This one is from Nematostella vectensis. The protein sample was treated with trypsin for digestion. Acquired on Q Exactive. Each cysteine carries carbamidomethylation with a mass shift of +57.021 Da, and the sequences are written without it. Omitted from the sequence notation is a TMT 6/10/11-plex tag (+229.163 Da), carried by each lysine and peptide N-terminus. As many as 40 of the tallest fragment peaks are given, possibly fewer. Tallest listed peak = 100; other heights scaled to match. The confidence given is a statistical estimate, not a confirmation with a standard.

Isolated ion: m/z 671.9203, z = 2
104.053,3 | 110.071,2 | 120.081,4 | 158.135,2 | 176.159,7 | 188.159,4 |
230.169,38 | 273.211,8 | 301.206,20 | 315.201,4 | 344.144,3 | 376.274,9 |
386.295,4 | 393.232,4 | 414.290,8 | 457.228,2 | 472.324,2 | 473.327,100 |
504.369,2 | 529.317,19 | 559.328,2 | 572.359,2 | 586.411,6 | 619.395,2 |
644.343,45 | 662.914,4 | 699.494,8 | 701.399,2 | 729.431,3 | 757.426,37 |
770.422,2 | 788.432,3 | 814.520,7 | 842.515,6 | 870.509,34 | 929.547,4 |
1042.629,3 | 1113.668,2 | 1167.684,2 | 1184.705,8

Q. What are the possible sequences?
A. AIDDLIPK
Estimated confidence: near certain, 99%

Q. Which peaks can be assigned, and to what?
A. 230.17 tag ion, 273.21 a1, 301.21 b1, 344.14 internal-IDD, 376.27 y1, 386.30 a2, 414.29 b2, 457.23 internal-IDDL, 473.33 y2, 529.32 b3, 586.41 y3, 644.34 b4, 662.91 precursor-H2O^2, 699.49 y4, 729.43 a5, 757.43 b5, 814.52 y5, 842.52 a6, 870.51 b6, 929.55 y6, 1042.63 y7

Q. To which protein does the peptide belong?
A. creatine kinase (cytoplasmic creatine kinase, A7RQU9), residues 369 to 376.

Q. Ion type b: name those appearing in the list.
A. b1, b2, b3, b4, b5 and b6.

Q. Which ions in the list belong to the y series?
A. y1, y2, y3, y4, y5, y6 and y7.